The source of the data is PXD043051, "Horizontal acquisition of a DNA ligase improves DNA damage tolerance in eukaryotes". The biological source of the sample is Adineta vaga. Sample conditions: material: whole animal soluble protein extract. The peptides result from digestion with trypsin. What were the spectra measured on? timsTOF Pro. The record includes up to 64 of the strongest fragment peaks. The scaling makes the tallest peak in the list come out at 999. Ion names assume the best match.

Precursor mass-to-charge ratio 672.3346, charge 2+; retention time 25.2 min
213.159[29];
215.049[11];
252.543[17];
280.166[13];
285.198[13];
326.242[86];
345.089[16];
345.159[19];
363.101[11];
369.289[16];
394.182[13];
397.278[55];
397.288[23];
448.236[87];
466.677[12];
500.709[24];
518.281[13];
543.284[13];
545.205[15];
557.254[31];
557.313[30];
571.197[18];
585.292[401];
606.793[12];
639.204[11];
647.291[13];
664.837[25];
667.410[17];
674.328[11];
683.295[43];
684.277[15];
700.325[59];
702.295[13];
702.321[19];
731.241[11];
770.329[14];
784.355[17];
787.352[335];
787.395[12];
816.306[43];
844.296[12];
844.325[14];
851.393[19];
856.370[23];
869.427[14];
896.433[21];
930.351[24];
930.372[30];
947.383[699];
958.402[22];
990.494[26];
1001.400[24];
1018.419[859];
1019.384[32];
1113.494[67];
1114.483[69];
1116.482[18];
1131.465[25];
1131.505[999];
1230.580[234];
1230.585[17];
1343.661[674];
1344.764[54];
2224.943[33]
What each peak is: b2 at 213.16; b3 at 326.24; internal-LAC(cam) at 345.16; a4 at 369.29; y6 2+ at 394.18; b4 at 397.28; y3 at 448.24; y8-H2O 2+ at 500.71; y9-H2O 2+ at 557.25; b5 at 557.31; y4 at 585.29; y10-H2O 2+ at 606.79; y5-NH3 at 683.30; y5 at 700.33; y6-NH3 at 770.33; y6 at 787.35; b8 at 896.43; y7-NH3 at 930.35; y7 at 947.38; y8-NH3 at 1001.40; y8 at 1018.42; y9-H2O at 1113.49; y9-NH3 at 1114.48; y9 at 1131.51; y10 at 1230.58; precursor at 1343.66
Candidate: IVLAC(cam)SDHC(cam)IR (99%)
Formula: C55H94N18O17S2 | Share of listed intensity explained: 87% | Backbone bonds with an ion: 8 of 10 | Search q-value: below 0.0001 | Order not shown by the fragments: C9-R11